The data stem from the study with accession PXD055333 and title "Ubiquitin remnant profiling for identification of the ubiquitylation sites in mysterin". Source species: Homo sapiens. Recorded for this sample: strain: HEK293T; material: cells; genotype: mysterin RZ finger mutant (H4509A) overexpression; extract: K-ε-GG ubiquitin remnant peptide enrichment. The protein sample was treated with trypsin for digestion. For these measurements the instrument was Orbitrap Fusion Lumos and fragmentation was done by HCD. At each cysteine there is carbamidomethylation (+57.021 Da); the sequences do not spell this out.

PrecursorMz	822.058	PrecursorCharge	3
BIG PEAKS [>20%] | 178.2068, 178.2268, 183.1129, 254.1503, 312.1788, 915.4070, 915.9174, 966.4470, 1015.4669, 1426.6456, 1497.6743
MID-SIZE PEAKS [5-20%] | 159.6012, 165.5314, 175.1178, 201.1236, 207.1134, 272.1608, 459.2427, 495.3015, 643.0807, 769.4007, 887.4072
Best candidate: LSAYSLGGFAAEW[Dioxidation]LSQEYFHR
Assignment confidence: 85%
Close rivals: none of these [15%]
Modifications: dioxidation on W13
Elemental formula: C114H158N28O34
Calculated mass: 2463.1495 Da
Intensity explained: 48%
Cleavages seen: 10 of 20
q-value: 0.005
Precursor neutral mass: 2463.152 Da
Residues the ladder does not order: L1-S2, S5-L6, G7-A10, E12-L14, S15-Y18
Fragment assignments: y1 at 175.1178; y2 at 312.1788; y3 at 459.2427; y7 at 966.4470; y10 at 1426.6456; y11 at 1497.6743; y15^2+ at 915.4070; y17^2+ at 1015.4669; b2 at 201.1236; b3 at 272.1608; b2-H2O at 183.1129; b3-H2O at 254.1503